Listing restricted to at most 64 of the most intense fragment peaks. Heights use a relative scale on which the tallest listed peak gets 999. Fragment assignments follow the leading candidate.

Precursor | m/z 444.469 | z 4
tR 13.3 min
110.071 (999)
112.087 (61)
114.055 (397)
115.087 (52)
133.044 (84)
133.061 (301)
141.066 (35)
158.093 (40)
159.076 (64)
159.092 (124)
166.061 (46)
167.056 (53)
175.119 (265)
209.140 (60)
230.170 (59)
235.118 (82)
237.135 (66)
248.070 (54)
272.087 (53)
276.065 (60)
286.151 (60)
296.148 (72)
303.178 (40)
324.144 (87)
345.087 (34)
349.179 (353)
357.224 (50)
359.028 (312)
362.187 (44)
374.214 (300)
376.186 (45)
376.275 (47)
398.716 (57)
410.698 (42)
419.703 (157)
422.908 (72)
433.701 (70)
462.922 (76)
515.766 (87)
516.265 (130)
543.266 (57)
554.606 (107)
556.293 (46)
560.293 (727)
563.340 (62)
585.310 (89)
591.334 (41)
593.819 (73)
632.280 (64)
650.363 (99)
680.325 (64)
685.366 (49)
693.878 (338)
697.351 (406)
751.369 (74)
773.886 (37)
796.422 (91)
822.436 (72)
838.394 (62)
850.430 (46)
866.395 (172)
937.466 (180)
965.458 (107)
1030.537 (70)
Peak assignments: Imm-H 110.071 | Imm-R-NH3 112.087 | b1 114.055 | Imm-C(cam) 133.044 | y1-NH3 158.093 | Imm-W 159.092 | y1 175.119 | int. HV-CO 209.140 | int. PH 235.118 | int. HV 237.135 | int. C(cam)S 248.070 | int. DC(cam) 276.065 | y2-NH3 286.151 | y2 303.178 | int. HW 324.144 | y5(2+) 349.179 | int. SLR 357.224 | y3 374.214 | y6(2+) 398.716 | y11(3+) 462.922 | y8(2+) 515.766 | y12(3+) 516.265 | y4-NH3 543.266 | y13(3+) 554.606 | y4 560.293 | y9-NH3(2+) 585.310 | y9(2+) 593.819 | y10(2+) 650.363 | y5-NH3 680.325 | y11-NH3(2+) 685.366 | y11(2+) 693.878 | y5 697.351 | y12(2+) 773.886 | y6 796.422 | y8 1030.537
Proposed sequence: (ac)-ADC(cam)SLRPHVHWAQR (secure, 99%)
Formula: C76H115N27O21S | Share of listed intensity explained: 70% | Backbone bonds with an ion: 12 of 13 | Protein's organism: Gallus gallus | Observed mass: 1773.847 Da

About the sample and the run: The material is from Gallus gallus. Conditions of this sample: strain: specific-pathogen-free chicken; material: bursa of Fabricius; fraction: 5. Protease: trypsin. Data were collected with HCD fragmentation on Q Exactive Plus.